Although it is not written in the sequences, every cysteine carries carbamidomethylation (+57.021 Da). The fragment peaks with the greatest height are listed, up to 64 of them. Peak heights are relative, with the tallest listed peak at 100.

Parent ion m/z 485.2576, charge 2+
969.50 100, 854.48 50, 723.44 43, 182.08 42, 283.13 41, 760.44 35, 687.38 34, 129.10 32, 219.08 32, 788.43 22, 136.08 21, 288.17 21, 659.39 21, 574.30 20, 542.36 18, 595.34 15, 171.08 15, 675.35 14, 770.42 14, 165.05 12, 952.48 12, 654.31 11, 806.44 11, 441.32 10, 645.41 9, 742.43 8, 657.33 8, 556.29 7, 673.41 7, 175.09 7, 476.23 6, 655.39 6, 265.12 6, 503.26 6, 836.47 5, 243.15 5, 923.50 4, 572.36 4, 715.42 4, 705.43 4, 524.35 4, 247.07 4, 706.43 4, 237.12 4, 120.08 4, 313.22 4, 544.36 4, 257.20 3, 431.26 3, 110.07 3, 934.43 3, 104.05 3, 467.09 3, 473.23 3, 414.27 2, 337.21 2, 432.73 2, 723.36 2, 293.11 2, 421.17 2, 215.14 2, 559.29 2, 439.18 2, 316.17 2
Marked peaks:
| m/z | ion |
|---|---|
| 182.08 | y(1) |
| 283.13 | y(2) |
| 595.34 | y(5) |
| 723.44 | y(6) |
| 854.48 | y(7) |
| 247.07 | b(2) |
| 503.26 | b(4) |
| 574.30 | b(5) |
| 687.38 | b(6) |
| 788.43 | b(7) |
| 265.12 | y(2)-18 |
| 705.43 | y(6)-18 |
| 836.47 | y(7)-18 |
| 556.29 | b(5)-18 |
| 770.42 | b(7)-18 |
| 219.08 | a(2) |
| 659.39 | a(6) |
| 760.44 | a(7) |
| 969.50 | precursor |
| 215.14 | int IT |
| 257.20 | int KK |
| 313.22 | int KAI |
| 414.27 | int KAIT |
| 441.32 | int KKAI |
| 104.05 | M immonium |
| 136.08 | Y immonium |
ID: DMKKAITY
How sure: firm, 99%
PTMs: none; Elemental formula: C43H72N10O13S; Precursor error: +0.6 ppm; Explained intensity: 67%; Source protein: Geranylgeranyl transferase type-1 subunit beta (PGGT1B, P53609); Measured neutral mass: 968.501 Da

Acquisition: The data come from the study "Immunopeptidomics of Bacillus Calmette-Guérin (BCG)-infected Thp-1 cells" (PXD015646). Conditions of this sample: organism: Homo sapiens infected with Mycobacterium bovis BCG; strain: THP-1; material: macrophage-like cells (PMA-differentiated); treatment: infection with BCG-GFP; extract: HLA class I-bound peptides (W6/32 immunoprecipitation); fraction: pooled even HPLC fractions. The analysis was done without digesting the sample with a protease. The instrument in this experiment was Orbitrap Fusion Lumos.